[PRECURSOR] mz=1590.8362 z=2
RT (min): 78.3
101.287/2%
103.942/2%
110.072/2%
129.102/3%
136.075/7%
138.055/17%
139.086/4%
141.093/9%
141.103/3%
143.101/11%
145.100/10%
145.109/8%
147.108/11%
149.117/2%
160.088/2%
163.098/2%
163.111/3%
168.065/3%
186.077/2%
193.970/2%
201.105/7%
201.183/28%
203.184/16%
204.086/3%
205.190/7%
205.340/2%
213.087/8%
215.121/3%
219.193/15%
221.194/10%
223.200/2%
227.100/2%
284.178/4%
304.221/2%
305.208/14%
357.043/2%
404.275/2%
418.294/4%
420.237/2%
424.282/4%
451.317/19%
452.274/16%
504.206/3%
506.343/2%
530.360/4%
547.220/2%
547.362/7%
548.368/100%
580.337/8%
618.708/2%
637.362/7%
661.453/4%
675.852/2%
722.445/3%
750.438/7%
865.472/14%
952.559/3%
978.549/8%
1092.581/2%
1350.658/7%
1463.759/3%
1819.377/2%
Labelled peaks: y1+ 451.317, y2+ 548.368, y3+ 661.453, y6+ 952.559, b1+ 452.274, b2+ 580.337, b3+ 637.362, b4+ 750.438, b5+ 865.472, b6+ 978.549, b7+ 1092.581, b9+ 1350.658, b10+ 1463.759, y2-H2O+ 530.360, a1+ 424.282, a4+ 722.445, internal PD 213.087, internal PDYGA 504.206, imm(Y) 136.075, cleaved tag 305.208
First choice: [iTRAQ8plex]-FQGLDLNEELYLGGYPDYGAIPK[iTRAQ8plex], probability 99%
Modifications: an iTRAQ 8-plex tag on the N-terminus and an iTRAQ 8-plex tag on K23
Formula: C134[13C]14H222N32[15N]2O43
Error: -1.9 ppm
Intensity explained: 52%
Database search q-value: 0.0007
Protein: Basement membrane-specific heparan sulfate proteoglycan core protein (HSPG2, P98160)
Precursor neutral mass: 3179.658 Da

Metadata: Source organism: Homo sapiens. The study looks for proteins that differ in uterosacral ligament connective tissue between women with pelvic organ prolapse and control women. Tissue from four prolapse patients and four controls was labelled with iTRAQ, and the labelled samples were pooled and analysed together; candidates were checked by western blot. Sample details: material: uterosacral ligament connective tissue. The peptides result from digestion with trypsin. Instrument of acquisition: Q Exactive.